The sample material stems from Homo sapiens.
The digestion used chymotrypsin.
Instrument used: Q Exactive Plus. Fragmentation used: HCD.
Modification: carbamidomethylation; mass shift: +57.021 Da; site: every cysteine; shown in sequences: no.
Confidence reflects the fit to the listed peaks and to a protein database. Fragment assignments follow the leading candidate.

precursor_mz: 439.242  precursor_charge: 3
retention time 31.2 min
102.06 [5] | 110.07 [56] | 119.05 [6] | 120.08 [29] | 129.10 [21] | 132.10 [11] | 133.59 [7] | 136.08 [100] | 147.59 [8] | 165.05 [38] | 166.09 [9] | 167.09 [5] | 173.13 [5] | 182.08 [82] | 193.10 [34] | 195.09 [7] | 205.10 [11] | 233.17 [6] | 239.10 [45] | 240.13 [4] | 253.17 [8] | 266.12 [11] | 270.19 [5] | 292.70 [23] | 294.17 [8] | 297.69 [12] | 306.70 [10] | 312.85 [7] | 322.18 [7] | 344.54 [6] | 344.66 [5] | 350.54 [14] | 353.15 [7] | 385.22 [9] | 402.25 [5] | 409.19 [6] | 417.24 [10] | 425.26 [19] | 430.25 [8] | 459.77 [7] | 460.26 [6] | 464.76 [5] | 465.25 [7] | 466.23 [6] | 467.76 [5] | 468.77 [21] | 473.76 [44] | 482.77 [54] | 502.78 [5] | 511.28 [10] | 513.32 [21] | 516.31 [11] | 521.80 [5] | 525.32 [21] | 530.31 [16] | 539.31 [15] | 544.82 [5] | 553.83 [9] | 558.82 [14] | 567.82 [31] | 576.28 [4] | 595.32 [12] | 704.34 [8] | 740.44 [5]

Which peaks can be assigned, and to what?
182.08 y1 +Y, 239.10 y2 +G, 704.34 y7, 270.19 b2 +IR, 385.22 b3 +D, 513.32 b4 +K, 306.70 b5²⁺ +V, 740.44 b7 +AG, 482.77 b9²⁺ +HS, 539.31 b10²⁺ +L, 567.82 b11²⁺ +G, 253.17 b2-NH3, 297.69 b5-H2O²⁺, 430.25 b8-H2O²⁺, 473.76 b9-H2O²⁺, 530.31 b10-H2O²⁺, 558.82 b11-H2O²⁺, 167.09 GH-CO internal, 195.09 GH internal, 266.12 AGH internal, 353.15 AGHS internal, 110.07 immonium H, 136.08 immonium Y

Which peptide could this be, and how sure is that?
IRDKVAGHSLGY
How sure: 0.99

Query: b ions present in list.
b2, b3, b4, b5, b7, b9, b10 and b11.

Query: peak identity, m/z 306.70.
mz=306.70; ion=b5²⁺; description=the first 5 residues (IRDKV), charge 2+